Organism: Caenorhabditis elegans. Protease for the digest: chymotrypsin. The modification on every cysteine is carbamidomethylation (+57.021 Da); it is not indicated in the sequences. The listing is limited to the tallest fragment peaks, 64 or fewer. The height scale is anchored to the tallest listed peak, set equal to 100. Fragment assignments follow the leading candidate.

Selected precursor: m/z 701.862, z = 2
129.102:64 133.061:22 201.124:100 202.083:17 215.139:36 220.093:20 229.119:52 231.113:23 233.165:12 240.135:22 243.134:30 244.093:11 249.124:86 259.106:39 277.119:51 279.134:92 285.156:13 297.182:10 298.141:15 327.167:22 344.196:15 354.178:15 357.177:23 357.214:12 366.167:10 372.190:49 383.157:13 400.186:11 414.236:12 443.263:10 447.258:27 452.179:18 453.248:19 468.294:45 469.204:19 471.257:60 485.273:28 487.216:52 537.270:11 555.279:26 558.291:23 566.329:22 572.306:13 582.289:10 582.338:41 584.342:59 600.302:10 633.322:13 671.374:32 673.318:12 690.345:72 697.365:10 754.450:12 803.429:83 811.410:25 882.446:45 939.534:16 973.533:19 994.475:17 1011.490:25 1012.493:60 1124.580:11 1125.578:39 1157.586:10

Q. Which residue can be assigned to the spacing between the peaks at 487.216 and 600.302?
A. Observed difference: 113.086. Matching residue: leucine or isoleucine (L/I). Residue mass: 113.084.

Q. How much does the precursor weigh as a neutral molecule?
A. 1401.709 Da, which is the difference m/z − 1.00728 multiplied by 2.

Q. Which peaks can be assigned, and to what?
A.
133.061  y1 +N
220.093  y2 +S
447.258  y4 +KV
633.322  y6 +GE
690.345  y7 +G
803.429  y8 +I
973.533  y10 +GI
229.119  b2 +DL
487.216  b5 +SNG
600.302  b6 +I
202.083  y2-H2O
558.291  y5-H2O
673.318  y7-NH3
1157.586  y12-NH3
298.141  b3-H2O
469.204  b5-H2O
582.289  b6-H2O
201.124  a2
572.306  a6
244.093  int. GGE
259.106  int. SNG
285.156  int. NGI
357.177  int. IGGE
357.214  int. EKV
372.190  int. LSNG
414.236  int. GEKV

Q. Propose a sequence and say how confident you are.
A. DLSNGIIGGEKVSN
Conf.: near certain